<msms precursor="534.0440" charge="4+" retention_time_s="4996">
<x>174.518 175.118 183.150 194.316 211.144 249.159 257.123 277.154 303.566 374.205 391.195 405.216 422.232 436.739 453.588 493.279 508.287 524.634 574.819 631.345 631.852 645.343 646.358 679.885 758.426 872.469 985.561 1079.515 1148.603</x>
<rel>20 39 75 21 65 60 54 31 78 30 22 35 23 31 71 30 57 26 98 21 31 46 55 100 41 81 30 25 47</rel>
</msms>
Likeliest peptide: LYQQLEPLYLNLHAYVR 99%
Chemical formula: C101H153N25O26
Theoretical neutral mass: 2132.1419 Da
Mass error: +2.4 ppm
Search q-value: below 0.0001
From protein: Angiotensin-converting enzyme (ACE, P12820)
Location: 243-259
Protein's organism: Bos taurus
Order not shown by the fragments: L1-Y2, Q4-L5, A14-V16
Marked peaks: 175.118 (y1) | 183.150 (internal PL-CO) | 211.144 (internal PL) | 249.159 (a2) | 257.123 (internal QQ) | 277.154 (b2) | 374.205 (internal PLY) | 391.195 (internal YLN) | 405.216 (b3) | 436.739 (y7^2+) | 453.588 (y11^3+) | 493.279 (y8^2+) | 508.287 (y4) | 574.819 (y9^2+) | 631.345 (y10^2+) | 631.852 (y10^2+ M+1) | 645.343 (y5) | 646.358 (b5) | 679.885 (y11^2+) | 758.426 (y6) | 872.469 (y7) | 985.561 (y8) | 1148.603 (b9)

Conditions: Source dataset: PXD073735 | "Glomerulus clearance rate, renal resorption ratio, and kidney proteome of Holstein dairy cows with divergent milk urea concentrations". The sample was obtained from Bos taurus. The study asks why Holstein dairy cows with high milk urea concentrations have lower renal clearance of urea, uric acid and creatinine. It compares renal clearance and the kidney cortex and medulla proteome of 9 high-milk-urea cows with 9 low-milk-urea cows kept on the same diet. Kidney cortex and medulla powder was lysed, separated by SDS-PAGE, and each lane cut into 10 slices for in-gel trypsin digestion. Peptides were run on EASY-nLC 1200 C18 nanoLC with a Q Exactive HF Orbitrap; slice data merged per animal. The sample: strain: German Holstein; material: kidney cortex and medulla; medium: total mixed ration, 15% crude protein. Enzymatic digestion was performed using trypsin. The measurements were made on Q Exactive HF.